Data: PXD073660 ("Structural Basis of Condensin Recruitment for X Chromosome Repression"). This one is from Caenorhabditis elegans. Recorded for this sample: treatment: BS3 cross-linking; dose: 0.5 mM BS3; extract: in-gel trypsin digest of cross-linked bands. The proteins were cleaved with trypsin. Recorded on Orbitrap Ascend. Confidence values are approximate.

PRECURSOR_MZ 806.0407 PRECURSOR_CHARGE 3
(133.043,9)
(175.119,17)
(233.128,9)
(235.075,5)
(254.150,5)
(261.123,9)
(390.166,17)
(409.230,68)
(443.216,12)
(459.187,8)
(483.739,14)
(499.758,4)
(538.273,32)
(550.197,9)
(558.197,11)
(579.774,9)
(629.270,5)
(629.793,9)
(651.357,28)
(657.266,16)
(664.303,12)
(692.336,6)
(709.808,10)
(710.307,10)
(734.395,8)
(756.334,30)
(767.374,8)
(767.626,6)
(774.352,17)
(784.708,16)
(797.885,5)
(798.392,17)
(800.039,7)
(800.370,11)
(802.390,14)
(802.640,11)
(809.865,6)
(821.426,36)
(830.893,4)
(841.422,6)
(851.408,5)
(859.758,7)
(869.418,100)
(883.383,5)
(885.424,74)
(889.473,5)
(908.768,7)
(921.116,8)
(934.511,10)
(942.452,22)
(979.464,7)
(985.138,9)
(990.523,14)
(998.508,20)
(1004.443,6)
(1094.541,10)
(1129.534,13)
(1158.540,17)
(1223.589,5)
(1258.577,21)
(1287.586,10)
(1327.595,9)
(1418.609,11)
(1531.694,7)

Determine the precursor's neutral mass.
Computed: 2415.100 Da. Method: (m/z − 1.00728) × 3.

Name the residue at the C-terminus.
Arginine, R.

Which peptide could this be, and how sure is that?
{"M[Oxidation]TDGHVVLPYEC[Carbamidomethyl]ISM[Oxidation]IEPHR": "almost certain"}

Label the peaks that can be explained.
175.119,y1
409.230,y3
538.273,y4
651.357,y5
798.392,y6
885.424,y7
443.216,y7^2
998.508,y8
499.758,y8^2
1158.540,y9
579.774,y9^2
1287.586,y10
774.352,y12^2
830.893,y13^2
558.197,b5
657.266,b6
756.334,b7
869.418,b8
483.739,b9^2
1129.534,b10
1258.577,b11
629.793,b11^2
1418.609,b12
709.808,b12^2
1531.694,b13
809.865,b14^2
883.383,b15^2
1004.443,b17^2
261.123,y4-17^2
734.395,y6-64
821.426,y7-64
934.511,y8-64
1094.541,y9-64
1223.589,y10-64
692.336,b7-64
851.408,b8-18
629.270,a6
841.422,a8
784.708,p-64^3
800.039,p-18^3
800.370,p-17^3
235.075,internal SM[Oxidation]
390.166,internal PYE
550.197,internal PYEC[Carbamidomethyl]
133.043,imm(C(cam))
710.307,b12^2 isotope

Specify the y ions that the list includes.
y1, y3, y4, y5, y6, y7, y8, y9, y10, y12 and y13.

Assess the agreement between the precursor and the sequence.
From the calculated m/z, 806.0413, an error of -0.8 ppm follows.

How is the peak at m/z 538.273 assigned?
m/z 538.273, ion y4, the last 4 residues (EPHR), charge 1+.